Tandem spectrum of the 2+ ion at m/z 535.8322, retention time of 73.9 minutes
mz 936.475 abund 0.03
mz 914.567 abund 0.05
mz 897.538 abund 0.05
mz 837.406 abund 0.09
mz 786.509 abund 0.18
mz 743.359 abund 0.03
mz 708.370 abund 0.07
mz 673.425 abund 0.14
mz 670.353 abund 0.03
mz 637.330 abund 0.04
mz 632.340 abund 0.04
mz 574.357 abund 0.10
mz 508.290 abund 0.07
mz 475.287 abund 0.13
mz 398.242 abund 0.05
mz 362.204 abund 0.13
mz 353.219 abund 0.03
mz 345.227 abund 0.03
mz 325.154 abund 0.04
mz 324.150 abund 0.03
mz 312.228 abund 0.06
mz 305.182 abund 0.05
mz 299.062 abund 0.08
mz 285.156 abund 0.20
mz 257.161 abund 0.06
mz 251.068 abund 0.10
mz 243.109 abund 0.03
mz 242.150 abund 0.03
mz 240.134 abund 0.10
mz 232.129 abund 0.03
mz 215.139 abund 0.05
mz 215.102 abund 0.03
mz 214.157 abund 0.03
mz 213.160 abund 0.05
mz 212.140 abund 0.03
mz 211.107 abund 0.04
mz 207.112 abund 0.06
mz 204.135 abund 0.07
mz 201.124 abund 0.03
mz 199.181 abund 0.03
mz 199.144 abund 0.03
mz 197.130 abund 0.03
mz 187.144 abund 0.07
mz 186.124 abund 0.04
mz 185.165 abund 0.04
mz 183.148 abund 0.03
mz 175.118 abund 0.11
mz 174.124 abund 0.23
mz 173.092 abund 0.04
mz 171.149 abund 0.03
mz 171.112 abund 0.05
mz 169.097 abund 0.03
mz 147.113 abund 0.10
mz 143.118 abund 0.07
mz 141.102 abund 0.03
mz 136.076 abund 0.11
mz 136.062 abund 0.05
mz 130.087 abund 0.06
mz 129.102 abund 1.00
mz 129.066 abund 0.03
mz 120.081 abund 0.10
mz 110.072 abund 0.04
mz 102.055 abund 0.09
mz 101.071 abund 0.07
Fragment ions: Imm-Q = 101.07, a(1)+ = 129.10, y(1)-NH3+ = 130.09, internal-LG-CO = 143.12, y(1)+ = 147.11, internal-LG = 171.11, internal-VV-CO = 171.15, internal-IV-CO = 185.17, y(2)-H2O+ = 186.12, internal-VV = 199.14, y(2)+ = 204.14, internal-IV = 213.16, internal-QI-CO = 214.16, internal-QI = 242.15, a(2)+ = 257.16, b(2)+ = 285.16, y(3)+ = 305.18, internal-IVV = 312.23, y(4)+ = 362.20, b(3)+ = 398.24, y(5)+ = 475.29, y(6)+ = 574.36, y(7)+ = 673.43, y(8)+ = 786.51, y(9)-NH3+ = 897.54, y(9)+ = 914.57
Best match: (cam)-VQIVVLGTGK - 90%
Theoretical neutral mass: 1069.6495 Da | Error: +0.3 ppm | Matched intensity: 58% | Bond coverage: 9 of 9 | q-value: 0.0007 | Protein: Starch synthase, chloroplastic/amyloplastic (D9Q98_001920, A0A9D4TWM7) | Protein's organism: Chlorella vulgaris | Order not fixed by the main ion series: none

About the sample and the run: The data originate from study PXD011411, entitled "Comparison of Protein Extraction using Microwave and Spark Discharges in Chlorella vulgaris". The sample material stems from Chlorella vulgaris. Experimental condition: material: whole cells; treatment: spark discharge; extract: pellet; time: directly processed. The protease used was trypsin. Fragment spectra were generated by HCD and measured on Q Exactive.